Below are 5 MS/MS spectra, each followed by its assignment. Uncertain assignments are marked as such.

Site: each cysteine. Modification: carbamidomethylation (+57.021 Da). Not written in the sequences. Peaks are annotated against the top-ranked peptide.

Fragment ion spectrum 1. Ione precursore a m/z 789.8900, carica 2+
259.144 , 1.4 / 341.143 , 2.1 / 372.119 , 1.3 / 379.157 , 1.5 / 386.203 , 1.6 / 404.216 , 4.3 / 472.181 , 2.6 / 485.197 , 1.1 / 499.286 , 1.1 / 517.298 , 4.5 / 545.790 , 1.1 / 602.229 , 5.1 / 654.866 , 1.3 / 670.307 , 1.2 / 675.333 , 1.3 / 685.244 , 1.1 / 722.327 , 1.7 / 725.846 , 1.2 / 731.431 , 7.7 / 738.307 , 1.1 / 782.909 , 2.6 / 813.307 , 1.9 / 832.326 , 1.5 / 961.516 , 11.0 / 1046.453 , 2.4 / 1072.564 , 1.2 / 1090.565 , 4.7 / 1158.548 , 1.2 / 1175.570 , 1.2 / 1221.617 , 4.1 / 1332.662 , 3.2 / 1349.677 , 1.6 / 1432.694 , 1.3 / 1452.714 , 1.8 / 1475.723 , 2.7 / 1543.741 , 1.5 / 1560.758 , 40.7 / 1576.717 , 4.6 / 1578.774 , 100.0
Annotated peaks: 404.216 = y3, 517.298 = y4, 731.431 = y5, 961.516 = y7, 1090.565 = y8, 545.790 = y8^2, 1221.617 = y9, 1349.677 = y10, 675.333 = y10^2, 725.846 = y11^2, 1175.570 = b9, 386.203 = y3-H2O, 499.286 = y4-H2O, 1072.564 = y8-H2O, 1432.694 = y11-H2O, 341.143 = b3-NH3, 472.181 = b4-NH3, 1158.548 = b9-NH3, 1578.774 = parent
First choice: QTQMETEK(+86.04)LEQK
Probability correct: 90%
Protein's organism: Mus musculus; Order taken from the database: T6-E7, E10-K12

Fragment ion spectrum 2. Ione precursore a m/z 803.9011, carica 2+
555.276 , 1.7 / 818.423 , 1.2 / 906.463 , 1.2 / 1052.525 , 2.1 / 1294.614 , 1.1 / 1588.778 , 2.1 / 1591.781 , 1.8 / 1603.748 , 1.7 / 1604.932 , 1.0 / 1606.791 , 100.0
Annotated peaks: 818.423 = y7, 1606.791 = parent
First choice: AIEK(+86.04)M(+15.99)NGMLLNDR
Probability correct: 35%

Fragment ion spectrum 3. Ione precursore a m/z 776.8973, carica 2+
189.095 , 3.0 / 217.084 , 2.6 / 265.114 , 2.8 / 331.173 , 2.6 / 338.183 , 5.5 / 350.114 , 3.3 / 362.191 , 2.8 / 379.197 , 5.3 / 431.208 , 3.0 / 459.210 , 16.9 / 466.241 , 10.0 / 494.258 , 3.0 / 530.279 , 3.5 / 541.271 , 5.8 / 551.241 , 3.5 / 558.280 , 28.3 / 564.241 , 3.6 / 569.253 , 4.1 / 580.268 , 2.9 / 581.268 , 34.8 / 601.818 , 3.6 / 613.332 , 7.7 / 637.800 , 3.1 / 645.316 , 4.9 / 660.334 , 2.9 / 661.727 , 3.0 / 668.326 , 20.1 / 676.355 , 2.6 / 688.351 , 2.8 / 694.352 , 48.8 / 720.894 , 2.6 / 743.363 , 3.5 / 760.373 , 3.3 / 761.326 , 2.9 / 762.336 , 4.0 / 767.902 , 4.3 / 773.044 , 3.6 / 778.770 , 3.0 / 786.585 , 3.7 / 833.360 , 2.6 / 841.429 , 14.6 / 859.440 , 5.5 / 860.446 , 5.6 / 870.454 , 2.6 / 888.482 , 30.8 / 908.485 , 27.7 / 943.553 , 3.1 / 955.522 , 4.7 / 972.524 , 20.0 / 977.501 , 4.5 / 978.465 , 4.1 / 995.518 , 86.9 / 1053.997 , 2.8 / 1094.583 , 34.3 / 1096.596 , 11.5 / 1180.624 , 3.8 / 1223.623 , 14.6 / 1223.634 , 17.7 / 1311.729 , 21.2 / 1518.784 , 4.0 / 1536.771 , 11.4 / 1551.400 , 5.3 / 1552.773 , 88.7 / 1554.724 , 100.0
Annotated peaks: 338.183 = y2, 466.241 = y4, 581.268 = y5, 694.352 = y6, 908.485 = y7, 995.518 = y8, 1094.583 = y9, 1223.623 = y10, 217.084 = b2, 459.210 = b4, 558.280 = b5, 645.316 = b6, 859.440 = b7, 972.524 = b8, 564.241 = y5-NH3, 977.501 = y8-H2O, 841.429 = b7-H2O, 530.279 = a5, 860.446 = b7 13C
First choice: DTIEVSK(+86.04)LN(+0.98)GAYR
Probability correct: 35%

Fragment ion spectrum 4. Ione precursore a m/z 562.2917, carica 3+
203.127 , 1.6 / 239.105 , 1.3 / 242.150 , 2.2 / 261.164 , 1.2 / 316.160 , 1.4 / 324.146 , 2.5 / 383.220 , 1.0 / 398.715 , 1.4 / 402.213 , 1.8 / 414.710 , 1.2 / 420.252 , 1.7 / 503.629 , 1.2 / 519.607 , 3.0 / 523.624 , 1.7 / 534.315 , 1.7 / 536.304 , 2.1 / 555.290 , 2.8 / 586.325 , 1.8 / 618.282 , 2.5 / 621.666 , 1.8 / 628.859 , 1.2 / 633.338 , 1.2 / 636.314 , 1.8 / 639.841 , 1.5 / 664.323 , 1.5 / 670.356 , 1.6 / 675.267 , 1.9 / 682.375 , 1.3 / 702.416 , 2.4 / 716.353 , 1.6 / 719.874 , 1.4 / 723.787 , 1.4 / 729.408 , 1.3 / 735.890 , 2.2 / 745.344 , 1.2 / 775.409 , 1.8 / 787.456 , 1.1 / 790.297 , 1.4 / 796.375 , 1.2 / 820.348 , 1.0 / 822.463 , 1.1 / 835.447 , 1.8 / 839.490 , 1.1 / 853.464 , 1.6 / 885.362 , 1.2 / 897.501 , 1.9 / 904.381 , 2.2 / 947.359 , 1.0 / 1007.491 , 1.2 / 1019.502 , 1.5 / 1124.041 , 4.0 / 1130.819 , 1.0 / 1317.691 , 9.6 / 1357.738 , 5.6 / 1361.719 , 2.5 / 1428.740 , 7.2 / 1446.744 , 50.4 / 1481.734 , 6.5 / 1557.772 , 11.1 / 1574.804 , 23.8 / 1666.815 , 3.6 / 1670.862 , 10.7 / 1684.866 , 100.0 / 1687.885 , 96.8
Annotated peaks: 555.290 = y5, 398.715 = y7^2, 853.464 = y8, 1361.719 = y11, 324.146 = b2, 618.282 = b4, 1481.734 = b11, 835.447 = y8-H2O, 1684.866 = parent
First choice: HWFFK(+86.04)GQLHVDGK
Probability correct: 35%

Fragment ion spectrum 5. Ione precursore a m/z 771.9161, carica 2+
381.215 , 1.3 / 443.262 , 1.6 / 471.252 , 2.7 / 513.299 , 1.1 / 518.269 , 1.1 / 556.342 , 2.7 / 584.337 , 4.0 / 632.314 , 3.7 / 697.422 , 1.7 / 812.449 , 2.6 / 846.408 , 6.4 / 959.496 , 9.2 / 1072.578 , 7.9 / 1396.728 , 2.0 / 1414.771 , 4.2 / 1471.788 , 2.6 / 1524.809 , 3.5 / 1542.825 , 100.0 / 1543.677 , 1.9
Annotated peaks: 381.215 = y3, 518.269 = y4, 632.314 = y5, 846.408 = y7, 959.496 = y8, 1072.578 = y9, 1414.771 = y11, 1471.788 = y12, 471.252 = b4, 584.337 = b5, 697.422 = b6, 812.449 = b7, 1396.728 = b12, 443.262 = a4, 556.342 = a5, 1542.825 = parent, 513.299 = internal GQK(+86.04)L
First choice: AGQK(+86.04)LIDVNHYAK
Probability correct: 85%
Protein's organism: Mus musculus; Order taken from the database: Q3-K4, Y11-A12

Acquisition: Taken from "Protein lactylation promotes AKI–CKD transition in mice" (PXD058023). The sample material stems from Mus musculus. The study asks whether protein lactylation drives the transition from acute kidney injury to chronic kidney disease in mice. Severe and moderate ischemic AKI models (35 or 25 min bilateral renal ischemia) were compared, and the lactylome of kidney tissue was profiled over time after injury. Proteins were proteolysed with trypsin. Spectra were acquired on timsTOF Pro. Fragment m/z values are singly charged equivalents where a charge could be assigned, and as recorded otherwise.